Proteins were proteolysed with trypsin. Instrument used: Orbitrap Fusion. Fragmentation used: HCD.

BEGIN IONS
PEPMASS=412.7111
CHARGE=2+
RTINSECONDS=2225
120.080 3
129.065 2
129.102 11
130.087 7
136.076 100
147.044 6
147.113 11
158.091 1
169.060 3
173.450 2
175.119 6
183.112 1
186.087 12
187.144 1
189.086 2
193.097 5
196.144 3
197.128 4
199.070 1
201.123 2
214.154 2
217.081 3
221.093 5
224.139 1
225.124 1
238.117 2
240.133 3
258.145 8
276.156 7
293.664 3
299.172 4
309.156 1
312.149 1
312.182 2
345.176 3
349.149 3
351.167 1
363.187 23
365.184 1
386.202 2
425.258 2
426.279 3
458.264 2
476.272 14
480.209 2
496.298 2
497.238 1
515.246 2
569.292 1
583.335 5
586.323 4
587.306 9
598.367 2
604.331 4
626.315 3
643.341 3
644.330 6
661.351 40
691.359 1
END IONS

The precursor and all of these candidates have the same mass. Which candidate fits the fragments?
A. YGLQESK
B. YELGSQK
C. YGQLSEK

YGQLSEK, listed as C. Counting the matched b and y ions gives 5 for A, 2 for B and 8 for C.

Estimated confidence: almost certain
Fragment ions: 129.102 [y1-H2O+], 130.087 [y1-NH3+], 136.076 [immonium Y], 147.113 [y1+], 158.091 [int GQ-CO], 183.112 [int LS-H2O], 186.087 [int GQ], 189.086 [int SE-CO], 193.097 [a2+], 199.070 [int SE-H2O], 201.123 [int LS], 217.081 [int SE], 221.093 [b2+], 258.145 [y2-H2O+], 276.156 [y2+], 293.664 [y5-H2O++], 299.172 [int GQL], 345.176 [y3-H2O+], 349.149 [b3+], 363.187 [y3+], 386.202 [int GQLS], 458.264 [y4-H2O+], 476.272 [y4+], 586.323 [y5-H2O+], 587.306 [y5-NH3+], 604.331 [y5+], 643.341 [y6-H2O+], 644.330 [y6-NH3+], 661.351 [y6+]